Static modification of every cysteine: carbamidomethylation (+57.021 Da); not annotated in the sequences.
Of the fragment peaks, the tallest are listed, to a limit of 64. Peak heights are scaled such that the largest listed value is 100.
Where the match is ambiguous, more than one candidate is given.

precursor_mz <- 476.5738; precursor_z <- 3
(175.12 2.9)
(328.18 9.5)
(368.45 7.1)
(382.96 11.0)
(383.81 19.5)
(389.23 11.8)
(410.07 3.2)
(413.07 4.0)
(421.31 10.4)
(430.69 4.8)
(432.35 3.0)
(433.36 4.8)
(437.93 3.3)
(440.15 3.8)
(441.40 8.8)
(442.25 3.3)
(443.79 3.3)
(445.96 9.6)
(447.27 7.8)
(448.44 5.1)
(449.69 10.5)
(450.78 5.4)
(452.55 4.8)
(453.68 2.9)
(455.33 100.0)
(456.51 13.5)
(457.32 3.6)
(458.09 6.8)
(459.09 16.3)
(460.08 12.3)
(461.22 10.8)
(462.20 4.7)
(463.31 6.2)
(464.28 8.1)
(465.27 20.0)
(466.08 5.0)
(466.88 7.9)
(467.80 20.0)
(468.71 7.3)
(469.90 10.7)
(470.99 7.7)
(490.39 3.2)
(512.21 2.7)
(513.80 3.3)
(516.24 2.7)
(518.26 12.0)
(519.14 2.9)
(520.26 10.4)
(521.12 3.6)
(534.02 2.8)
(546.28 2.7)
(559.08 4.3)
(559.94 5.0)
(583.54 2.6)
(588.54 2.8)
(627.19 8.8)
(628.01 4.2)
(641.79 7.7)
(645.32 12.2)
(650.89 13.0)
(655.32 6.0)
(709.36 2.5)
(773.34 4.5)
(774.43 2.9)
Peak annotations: 455.33 [b7++], 645.32 [b5+], 518.26 [y4+], 389.23 [y3+], 520.26 [b8++], 328.18 [y5++], 655.32 [y5+], 773.34 [b6+], 175.12 [y1+], 774.43 [b6+ iso1], 519.14 [y4+ iso1], 516.24 [b4+]
Possible identities:
#1 RM[+15.9949]LVEQHEVDR (secure)
Modified residues: oxidation on M2
Matched intensity: 33%
Bond coverage: 6 of 10
Protein: Uncharacterized protein (CHLRE_17g726300v5, A8J6P9)
Protein positions: 24-34
Observed mass: 1426.700 Da

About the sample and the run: Sample organism: Chlamydomonas reinhardtii. Co-fractionation mass spectrometry (CF-MS) of Chlamydomonas reinhardtii native protein extracts, used to find conserved plant protein complexes. Whole-organism extract of strain UTEX 90 was separated by size exclusion and by ion exchange chromatography. An attempted nuclear extract of the cell-wall-less strain UTEX 2337 was separated by size exclusion. Each fraction was analysed by LC-MS/MS. Recorded for this sample: run type: fraction series; strain: UTEX 2337 (cell wall-less); material: whole cells; extract: nuclear extract (CelLytic PN kit); method: size exclusion fractionation (BioSep-SEC-s4000), Orbitrap Fusion; fraction: 14. Protease: trypsin. Low-resolution MS/MS; allow 0.5 m/z on fragment masses.